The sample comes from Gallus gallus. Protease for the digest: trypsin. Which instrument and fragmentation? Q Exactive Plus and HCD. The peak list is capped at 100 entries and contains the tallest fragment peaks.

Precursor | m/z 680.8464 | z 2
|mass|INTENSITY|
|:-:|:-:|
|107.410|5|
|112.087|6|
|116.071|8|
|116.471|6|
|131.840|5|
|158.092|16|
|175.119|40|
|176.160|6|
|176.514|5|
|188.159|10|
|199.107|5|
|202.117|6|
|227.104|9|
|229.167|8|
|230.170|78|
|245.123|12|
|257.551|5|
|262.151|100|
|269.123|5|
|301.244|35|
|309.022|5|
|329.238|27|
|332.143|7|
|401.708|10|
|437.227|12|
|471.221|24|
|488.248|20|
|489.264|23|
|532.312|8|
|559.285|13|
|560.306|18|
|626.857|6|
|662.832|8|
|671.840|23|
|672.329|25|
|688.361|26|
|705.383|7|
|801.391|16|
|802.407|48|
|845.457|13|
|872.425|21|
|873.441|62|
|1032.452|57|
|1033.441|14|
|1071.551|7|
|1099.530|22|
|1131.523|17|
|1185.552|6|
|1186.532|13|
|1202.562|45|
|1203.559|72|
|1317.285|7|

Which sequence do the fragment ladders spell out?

The precursor has m/z 680.8464 and charge 2+, which gives a neutral mass of 1359.678 Da.

The y-ion series, read from the C-terminus, with a start of 19.018 (water plus a proton):
y1 175.119: +156.101 = R
y2 262.151: +87.032 = S
y4 488.248: +226.097 = a gap, perhaps E + P
y5 559.285: +71.037 = A
y7 801.391: +242.106 = a gap, perhaps N + Q
y8 872.425: +71.034 = A
y9 1032.452: +160.027 = C(+57.02)
Difference between MH+ and the last y ion: 328.23 = V with the terminal +229.16

b series, N-terminal residue first, counted from a proton (1.007):
b1 329.238: +328.231 = V with the terminal +229.16
b2 489.264: +160.026 = C(+57.02)
b3 560.306: +71.042 = A
b4 688.361: +128.055 = Q
b5 802.407: +114.046 = N
b6 873.441: +71.034 = A
b8 1099.530: +226.089 = a gap, perhaps E + P
Last b ion to whole peptide (MH+, less water): 243.14 = a gap, perhaps R + S

Combined: (tmt)-VC(cam)AQNA<226.089>SR. These steps give only the mass of each gap.

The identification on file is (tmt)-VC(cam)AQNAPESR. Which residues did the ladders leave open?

PE accounts for the 226.089 gap (calc. 226.095).
Peptide mass: 1359.677 Da (calculated).

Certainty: very high
Annotation: y1 (175.119), y2 (262.151), y4 (488.248), y5 (559.285), y7 (801.391), y8 (872.425), y9 (1032.452), b1 (329.238), b2 (489.264), b3 (560.306), b4 (688.361), b5 (802.407), b6 (873.441), b8 (1099.530), y1-NH3 (158.092), y2-NH3 (245.123), y4-NH3 (471.221), a1 (301.244), a3 (532.312), a8 (1071.551), precursor-H2O++ (671.840), precursor-NH3++ (672.329), internal PE-CO (199.107), internal PE (227.104), immonium R-NH3 (112.087), intact tag (230.170)